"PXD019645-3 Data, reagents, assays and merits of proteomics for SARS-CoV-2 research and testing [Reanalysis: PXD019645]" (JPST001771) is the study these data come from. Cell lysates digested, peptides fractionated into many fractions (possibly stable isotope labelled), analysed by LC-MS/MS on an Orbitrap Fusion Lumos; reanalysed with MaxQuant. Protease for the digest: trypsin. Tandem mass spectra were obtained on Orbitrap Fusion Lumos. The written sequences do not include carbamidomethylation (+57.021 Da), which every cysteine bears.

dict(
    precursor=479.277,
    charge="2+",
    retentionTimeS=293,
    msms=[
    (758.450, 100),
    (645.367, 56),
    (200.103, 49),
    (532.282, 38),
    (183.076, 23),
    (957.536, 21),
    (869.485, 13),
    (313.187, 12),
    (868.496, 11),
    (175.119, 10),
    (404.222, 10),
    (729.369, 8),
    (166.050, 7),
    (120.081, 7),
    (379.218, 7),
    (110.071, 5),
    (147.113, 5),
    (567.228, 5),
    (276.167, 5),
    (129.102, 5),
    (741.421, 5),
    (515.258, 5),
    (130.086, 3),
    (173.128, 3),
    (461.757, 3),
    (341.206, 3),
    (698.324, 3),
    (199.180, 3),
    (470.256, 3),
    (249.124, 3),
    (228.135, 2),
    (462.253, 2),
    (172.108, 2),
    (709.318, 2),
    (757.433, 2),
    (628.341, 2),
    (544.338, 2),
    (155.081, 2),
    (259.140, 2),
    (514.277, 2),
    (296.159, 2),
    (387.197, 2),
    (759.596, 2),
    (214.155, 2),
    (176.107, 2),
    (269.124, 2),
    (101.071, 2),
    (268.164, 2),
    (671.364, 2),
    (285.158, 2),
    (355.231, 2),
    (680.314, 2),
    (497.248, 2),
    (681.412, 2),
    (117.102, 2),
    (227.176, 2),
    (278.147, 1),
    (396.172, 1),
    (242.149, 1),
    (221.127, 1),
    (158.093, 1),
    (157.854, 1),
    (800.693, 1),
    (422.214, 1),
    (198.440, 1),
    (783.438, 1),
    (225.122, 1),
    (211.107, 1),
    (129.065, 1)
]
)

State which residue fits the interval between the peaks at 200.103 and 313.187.
Gap: 113.084 | Match: leucine or isoleucine (L/I) | Residue mass: 113.084

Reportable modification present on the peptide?
No, nothing to report.

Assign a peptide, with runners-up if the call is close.
AQLLQQTR (prob. 99%)

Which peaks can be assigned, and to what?
758.450 y6
645.367 y5
200.103 b2
532.282 y4
183.076 b2-NH3
869.485 y7-NH3
313.187 b3
868.496 y7-H2O
175.119 y1
404.222 y3
276.167 y2
741.421 y6-NH3
515.258 y4-NH3
199.180 internal LL-CO
172.108 a2
628.341 y5-NH3
259.140 y2-NH3
514.277 y4-H2O
296.159 b3-NH3
387.197 y3-NH3
214.155 internal QL-CO
101.071 imm Q
355.231 internal QLL
227.176 internal LL
242.149 internal QL
158.093 y1-NH3
783.438 b7

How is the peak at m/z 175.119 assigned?
The peak at m/z 175.119 belongs to y1, i.e. the last residue (R), charge 1+.

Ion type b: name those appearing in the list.
b2, b3 and b7.

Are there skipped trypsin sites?
None were missed.

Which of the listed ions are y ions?
y1, y2, y3, y4, y5 and y6.